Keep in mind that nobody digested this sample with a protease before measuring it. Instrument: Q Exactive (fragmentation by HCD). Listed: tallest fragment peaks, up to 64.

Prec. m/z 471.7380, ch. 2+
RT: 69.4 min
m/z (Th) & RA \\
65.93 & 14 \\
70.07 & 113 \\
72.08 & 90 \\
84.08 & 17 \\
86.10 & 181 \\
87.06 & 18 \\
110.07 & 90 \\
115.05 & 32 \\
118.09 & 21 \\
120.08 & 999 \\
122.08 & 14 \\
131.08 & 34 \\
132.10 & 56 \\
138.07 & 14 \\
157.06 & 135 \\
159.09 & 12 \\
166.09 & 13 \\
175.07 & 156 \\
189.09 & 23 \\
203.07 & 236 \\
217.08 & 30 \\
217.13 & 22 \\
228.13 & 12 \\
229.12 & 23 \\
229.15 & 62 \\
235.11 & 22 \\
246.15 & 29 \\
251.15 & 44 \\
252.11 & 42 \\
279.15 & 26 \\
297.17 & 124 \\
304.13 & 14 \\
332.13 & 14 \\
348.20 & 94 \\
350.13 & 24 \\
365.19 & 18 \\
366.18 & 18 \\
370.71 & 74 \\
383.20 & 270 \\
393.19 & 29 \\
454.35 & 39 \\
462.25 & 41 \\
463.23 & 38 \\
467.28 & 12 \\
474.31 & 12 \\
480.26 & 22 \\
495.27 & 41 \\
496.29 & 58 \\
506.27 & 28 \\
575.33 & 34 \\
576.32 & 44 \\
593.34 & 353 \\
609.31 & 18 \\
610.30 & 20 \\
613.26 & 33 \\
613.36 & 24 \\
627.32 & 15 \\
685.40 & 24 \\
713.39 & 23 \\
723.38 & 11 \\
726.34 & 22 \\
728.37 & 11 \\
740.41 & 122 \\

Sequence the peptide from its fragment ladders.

A precursor at m/z 471.7380 with charge 2+ means a neutral mass of 941.461 Da.

y-ion ladder, read starting at the C-terminus, from H2O plus a proton (19.018):
y1 132.10: +113.08 = L/I
y2 246.15: +114.05 = N
y3 383.20: +137.05 = H
y4 496.29: +113.09 = L/I
y5 593.34: +97.05 = P
y6 740.41: +147.07 = F
How far from the last y ion to MH+? 202.06 = tentatively A + M, or C + V, or D + S, order unknown

b ions read from the N-terminal end; the starting point is a proton (1.007):
b2 203.07: +202.06 = tentatively A + M, or C + V, or D + S, order unknown
b3 350.13: +147.06 = F

Sequence with mass gaps: <gap 202.06>FPLHNL. Leu and Ile weigh the same, so both are written L.

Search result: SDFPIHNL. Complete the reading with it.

SD weighs 202.059, for the gap of 202.06.
The whole peptide comes to 941.461 Da, against 941.461 measured.

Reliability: almost certain, 99%
What each peak is: imm(P) = 70.07 | imm(L/I) = 86.10 | imm(N) = 87.06 | imm(H) = 110.07 | imm(F) = 120.08 | y1+ = 132.10 | a2+ = 175.07 | b2+ = 203.07 | y2-H2O+ = 228.13 | y2-NH3+ = 229.12 | y2+ = 246.15 | internal-IH = 251.15 | internal-HN = 252.11 | y5++ = 297.17 | b3-H2O+ = 332.13 | internal-PIH = 348.20 | b3+ = 350.13 | y3-H2O+ = 365.19 | y3-NH3+ = 366.18 | y6++ = 370.71 | y3+ = 383.20 | internal-PIHN = 462.25 | internal-FPIH = 495.27 | y4+ = 496.29 | y5-NH3+ = 576.32 | y5+ = 593.34 | y6-NH3+ = 723.38 | y6+ = 740.41